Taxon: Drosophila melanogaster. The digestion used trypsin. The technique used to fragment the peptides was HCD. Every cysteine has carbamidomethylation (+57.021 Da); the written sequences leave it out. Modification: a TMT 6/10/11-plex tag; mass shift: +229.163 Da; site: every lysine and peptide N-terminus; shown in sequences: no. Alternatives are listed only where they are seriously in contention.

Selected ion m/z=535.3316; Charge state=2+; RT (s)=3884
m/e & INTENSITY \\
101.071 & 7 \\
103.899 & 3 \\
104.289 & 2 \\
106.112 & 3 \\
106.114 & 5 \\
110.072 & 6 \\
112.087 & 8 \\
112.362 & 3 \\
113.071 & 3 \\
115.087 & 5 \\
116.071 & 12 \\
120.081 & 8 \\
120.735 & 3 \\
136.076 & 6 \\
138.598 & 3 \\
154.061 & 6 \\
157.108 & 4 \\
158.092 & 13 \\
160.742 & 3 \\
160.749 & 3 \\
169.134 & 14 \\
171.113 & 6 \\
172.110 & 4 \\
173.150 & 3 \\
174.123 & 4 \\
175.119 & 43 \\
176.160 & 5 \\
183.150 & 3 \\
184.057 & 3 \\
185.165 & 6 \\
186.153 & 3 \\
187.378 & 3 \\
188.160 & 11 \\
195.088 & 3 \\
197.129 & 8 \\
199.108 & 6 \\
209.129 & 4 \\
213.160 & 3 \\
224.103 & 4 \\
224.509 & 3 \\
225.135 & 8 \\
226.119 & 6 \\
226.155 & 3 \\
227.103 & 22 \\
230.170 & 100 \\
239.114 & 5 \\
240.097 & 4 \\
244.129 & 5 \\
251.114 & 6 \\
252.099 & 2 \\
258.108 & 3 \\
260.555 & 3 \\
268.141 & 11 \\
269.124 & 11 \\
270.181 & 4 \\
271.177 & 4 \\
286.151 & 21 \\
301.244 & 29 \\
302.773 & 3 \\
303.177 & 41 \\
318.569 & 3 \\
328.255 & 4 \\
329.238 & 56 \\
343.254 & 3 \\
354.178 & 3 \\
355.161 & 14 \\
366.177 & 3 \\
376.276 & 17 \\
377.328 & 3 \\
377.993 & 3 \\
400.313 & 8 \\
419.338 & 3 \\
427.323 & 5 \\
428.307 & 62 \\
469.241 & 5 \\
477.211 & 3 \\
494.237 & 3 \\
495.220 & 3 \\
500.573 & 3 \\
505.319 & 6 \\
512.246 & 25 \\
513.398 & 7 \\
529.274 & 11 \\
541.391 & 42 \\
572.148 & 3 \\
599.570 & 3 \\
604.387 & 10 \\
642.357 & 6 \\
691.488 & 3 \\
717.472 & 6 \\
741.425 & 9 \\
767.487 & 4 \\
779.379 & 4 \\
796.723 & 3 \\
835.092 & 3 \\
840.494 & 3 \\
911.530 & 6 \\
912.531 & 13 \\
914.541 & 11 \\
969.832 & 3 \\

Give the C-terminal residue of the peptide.
Arginine (R).

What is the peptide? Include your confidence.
{"VVLPEQR": 0.95}

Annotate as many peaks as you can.
tag ion (230.170); b2 (428.307); b1 (329.238); y1 (175.119); b3 (541.391); y2 (303.177); a1 (301.244); y4-NH3 (512.246); int(PE) (227.103); y2-NH3 (286.151); int(PEQ) (355.161); y1-NH3 (158.092); y4 (529.274); y6 (741.425); imm R-NH3 (112.087); a2 (400.313); imm Q (101.071); a3 (513.398); y5 (642.357); int(VL-CO) (185.165); int(PE-CO) (199.108); y1-H2O (157.108); b5 (767.487); int(EQ-H2O) (240.097); int(VL) (213.160); int(EQ) (258.108)

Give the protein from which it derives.
Smrter, isoform G (Smr, M9PGZ8), residues 3319 to 3325; the same sequence is also encoded elsewhere (other genes: 1).

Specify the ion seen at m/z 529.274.
m/z 529.274, ion y4, the last 4 residues (PEQR), charge 1+.

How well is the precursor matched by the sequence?
From the calculated m/z, 535.3320, an error of -0.7 ppm follows.

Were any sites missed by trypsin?
No missed cleavages.